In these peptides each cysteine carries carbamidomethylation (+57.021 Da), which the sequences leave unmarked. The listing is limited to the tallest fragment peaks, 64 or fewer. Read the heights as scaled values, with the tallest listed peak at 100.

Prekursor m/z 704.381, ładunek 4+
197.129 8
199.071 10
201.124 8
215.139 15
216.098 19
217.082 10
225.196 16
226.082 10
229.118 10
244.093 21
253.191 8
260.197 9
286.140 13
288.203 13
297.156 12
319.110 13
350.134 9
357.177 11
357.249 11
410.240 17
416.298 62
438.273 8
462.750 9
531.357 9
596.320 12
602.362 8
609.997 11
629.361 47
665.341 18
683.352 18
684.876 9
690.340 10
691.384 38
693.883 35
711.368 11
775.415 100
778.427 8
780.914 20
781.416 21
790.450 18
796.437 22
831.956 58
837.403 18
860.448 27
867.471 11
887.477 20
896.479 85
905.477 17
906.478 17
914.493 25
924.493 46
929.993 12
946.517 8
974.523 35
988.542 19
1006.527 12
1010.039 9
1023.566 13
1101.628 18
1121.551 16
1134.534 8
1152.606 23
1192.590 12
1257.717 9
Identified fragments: 416.298 [y3 +IRK], 602.362 [y5 +AD], 860.448 [y7 +EE], 988.542 [y8 +K], 1101.628 [y9 +L], 1257.717 [y11 +GV], 629.361 [y11++], 693.883 [y12++ +E], 775.415 [y13++ +Y], 831.956 [y14++ +I], 896.479 [y15++ +E], 974.523 [y17++ +GV], 1010.039 [y18++ +A], 596.320 [b5], 683.352 [b6 +S], 796.437 [b7 +L], 867.471 [b8 +A], 924.493 [b9 +G], 1023.566 [b10 +V], 1152.606 [b11 +E], 684.876 [y12-H2O++], 887.477 [y15-H2O++], 665.341 [b6-H2O], 778.427 [b7-H2O], 906.478 [b9-H2O], 1006.527 [b10-NH3], 201.124 [internal LS], 229.118 [internal VE], 286.140 [internal GVE], 297.156 [internal PQA], 350.134 [internal YEG], 357.177 [internal AGVE], 410.240 [internal PQAL]
Assignment: WPQALSLAGVEIYEGVLKEEADIRK, 0.60; else PWQALSLAGVEIYEGVLKEEADIRK, 0.40
Observed mass: 2813.495 Da

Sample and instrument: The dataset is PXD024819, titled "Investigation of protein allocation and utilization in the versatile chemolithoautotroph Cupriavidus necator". organism=Cupriavidus necator H16. Digestion: trypsin. The instrument in this experiment was Q Exactive HF; ions were fragmented by HCD.